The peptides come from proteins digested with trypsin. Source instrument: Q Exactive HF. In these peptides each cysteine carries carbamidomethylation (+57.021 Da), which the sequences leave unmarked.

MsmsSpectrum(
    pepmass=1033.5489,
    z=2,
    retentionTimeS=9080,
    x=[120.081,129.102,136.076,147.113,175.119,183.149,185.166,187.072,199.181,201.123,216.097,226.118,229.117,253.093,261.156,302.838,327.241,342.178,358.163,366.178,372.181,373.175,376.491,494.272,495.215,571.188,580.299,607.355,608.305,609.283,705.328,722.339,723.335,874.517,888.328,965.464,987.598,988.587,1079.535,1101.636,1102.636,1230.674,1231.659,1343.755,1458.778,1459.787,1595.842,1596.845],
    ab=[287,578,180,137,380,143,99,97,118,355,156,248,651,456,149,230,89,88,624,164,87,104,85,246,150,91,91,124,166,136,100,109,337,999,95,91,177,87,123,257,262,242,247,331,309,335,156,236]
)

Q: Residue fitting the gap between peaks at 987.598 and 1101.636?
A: The spacing of 114.038 matches asparagine (N), whose residue mass is 114.043.

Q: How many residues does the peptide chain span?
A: Residues: 18.

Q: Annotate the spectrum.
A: 175.119 y1 +R; 494.272 y4 +GYV; 607.355 y5 +I; 874.517 y8 +PGL; 987.598 y9 +L; 1101.636 y10 +N; 1230.674 y11 +E; 1343.755 y12 +L; 1458.778 y13 +D; 1595.842 y14 +H; 229.117 b2 +VE; 358.163 b3 +E; 608.305 b5 +IH; 723.335 b6 +D; 965.464 b8 +LE; 705.328 b6-18; 201.123 a2; 253.093 int. HD; 366.178 int. IHD; 136.076 imm. Y; 1102.636 y10 M+1; 1459.787 y13 M+1; 1596.845 y14 M+1

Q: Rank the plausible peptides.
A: {"VEEIHDLENLPGLIGYVR": "99%"}